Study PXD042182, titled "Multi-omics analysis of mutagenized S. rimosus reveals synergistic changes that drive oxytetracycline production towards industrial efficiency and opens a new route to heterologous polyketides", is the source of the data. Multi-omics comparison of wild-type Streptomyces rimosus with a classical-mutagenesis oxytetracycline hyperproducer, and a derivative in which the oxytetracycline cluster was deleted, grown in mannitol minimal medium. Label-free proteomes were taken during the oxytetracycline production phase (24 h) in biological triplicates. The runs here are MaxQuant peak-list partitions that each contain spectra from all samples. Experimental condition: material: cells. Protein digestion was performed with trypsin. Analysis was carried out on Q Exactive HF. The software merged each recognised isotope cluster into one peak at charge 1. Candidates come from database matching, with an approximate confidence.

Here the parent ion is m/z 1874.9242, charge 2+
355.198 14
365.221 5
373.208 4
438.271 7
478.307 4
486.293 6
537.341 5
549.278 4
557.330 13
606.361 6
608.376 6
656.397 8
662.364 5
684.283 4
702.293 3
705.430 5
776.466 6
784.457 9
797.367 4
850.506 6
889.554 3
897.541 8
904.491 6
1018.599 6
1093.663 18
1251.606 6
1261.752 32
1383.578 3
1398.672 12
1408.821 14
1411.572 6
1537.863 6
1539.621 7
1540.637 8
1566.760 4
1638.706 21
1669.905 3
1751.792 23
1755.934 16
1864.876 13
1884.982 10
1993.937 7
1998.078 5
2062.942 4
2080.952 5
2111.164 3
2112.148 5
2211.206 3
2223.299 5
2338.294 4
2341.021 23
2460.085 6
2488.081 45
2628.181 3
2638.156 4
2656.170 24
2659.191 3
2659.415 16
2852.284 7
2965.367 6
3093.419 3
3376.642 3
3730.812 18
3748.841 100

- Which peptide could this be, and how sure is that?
  [Gln->pyro-Glu]-QTTTGETLC[Carbamidomethyl]DPSHQVILESMEFPAPVIQVAIEPK
Match probability: 99%
Alternatives: none in contention

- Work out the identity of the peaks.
  - y3-H2O, 355.198
- internal PAPV, 365.221
- y3, 373.208
- internal PVIQ, 438.271
- y4, 486.293
- internal PVIQV, 537.341
- internal PSHQV, 549.278
- y5, 557.330
- internal PAPVIQ, 606.361
- internal PVIQVA, 608.376
- y6, 656.397
- internal PSHQVI, 662.364
- b7-H2O, 684.283
- b7, 702.293
- y7, 784.457
- b8-H2O, 797.367
- y8, 897.541
- y10, 1093.663
- y12, 1261.752
- a13, 1383.578
- y13, 1408.821
- b13, 1411.572
- y14, 1537.863
- b15, 1638.706
- b16, 1751.792
- y16, 1755.934
- b17, 1864.876
- y17, 1884.982
- b18, 1993.937
- y18, 1998.078
- b19-H2O, 2062.942
- b19, 2080.952
- y19, 2111.164
- y21, 2338.294
- b21, 2341.021
- b22, 2488.081
- a24, 2628.181
- b24, 2656.170
- y24, 2659.415
- b31, 3376.642
- p, 3748.841

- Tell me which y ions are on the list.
  y3, y4, y5, y6, y7, y8, y10, y12, y13, y14, y16, y17, y18, y19, y21 and y24.

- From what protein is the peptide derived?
  Elongation factor G (fusA1, A0ABY3Z3I9), residues 395 to 428.

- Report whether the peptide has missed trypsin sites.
  No site was missed.